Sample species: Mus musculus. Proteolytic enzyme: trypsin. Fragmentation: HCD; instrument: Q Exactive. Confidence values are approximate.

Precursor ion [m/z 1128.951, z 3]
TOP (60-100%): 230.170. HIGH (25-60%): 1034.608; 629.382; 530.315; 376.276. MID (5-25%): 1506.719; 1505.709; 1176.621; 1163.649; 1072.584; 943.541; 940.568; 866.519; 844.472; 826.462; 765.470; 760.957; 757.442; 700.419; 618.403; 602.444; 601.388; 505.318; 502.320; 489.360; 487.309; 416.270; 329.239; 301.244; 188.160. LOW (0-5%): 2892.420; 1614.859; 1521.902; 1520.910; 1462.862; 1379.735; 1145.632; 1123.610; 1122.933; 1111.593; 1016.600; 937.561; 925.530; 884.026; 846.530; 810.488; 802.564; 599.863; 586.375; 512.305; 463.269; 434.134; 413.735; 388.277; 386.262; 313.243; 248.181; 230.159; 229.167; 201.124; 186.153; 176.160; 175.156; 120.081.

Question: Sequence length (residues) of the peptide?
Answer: It contains 25 residues.

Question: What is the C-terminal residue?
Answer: K (lysine).

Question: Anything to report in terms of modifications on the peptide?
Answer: Yes, report a TMT 6/10/11-plex tag on the N-terminus, carbamidomethylation on C10, a TMT 6/10/11-plex tag on K17 and a TMT 6/10/11-plex tag on K25.

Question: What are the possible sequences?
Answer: (tmt)-VSNVAGSVEC(cam)SADLFVK(tmt)EPATFIEK(tmt) - high, 99%

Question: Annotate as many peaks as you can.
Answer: 120.081: imm(F); 230.170: intact tag; 301.244: a1; 329.239: b1; 376.276: y1; 388.277: a2; 416.270: b2; 434.134: C(cam)SAD internal; 487.309: y2-H2O; 502.320: a3; 505.318: y2; 512.305: b3-H2O; 530.315: b3; 586.375: VK(tmt)E internal; 601.388: a4; 618.403: y3; 629.382: b4; 700.419: b5; 757.442: b6; 760.957: y9++; 765.470: y4; 810.488: y10++; 826.462: b7-H2O; 844.472: b7; 866.519: y5; 884.026: y11++; 925.530: b8-H2O; 937.561: y6; 940.568: y12++; 943.541: b8; 1016.600: y7-H2O; 1034.608: y7; 1072.584: b9; 1111.593: b17++; 1145.632: y8-H2O; 1163.649: y8; 1505.709: b13; 1506.719: b13 M+1; 1520.910: y9

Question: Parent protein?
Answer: Titin (Ttn, A2ASS6), residues 5168 to 5192.

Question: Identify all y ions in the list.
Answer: y1, y2, y3, y4, y5, y6, y7, y8, y9, y10, y11 and y12.

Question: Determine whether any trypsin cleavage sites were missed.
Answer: After K17; 1 in total.

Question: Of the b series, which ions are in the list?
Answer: b1, b2, b3, b4, b5, b6, b7, b8, b9, b13 and b17.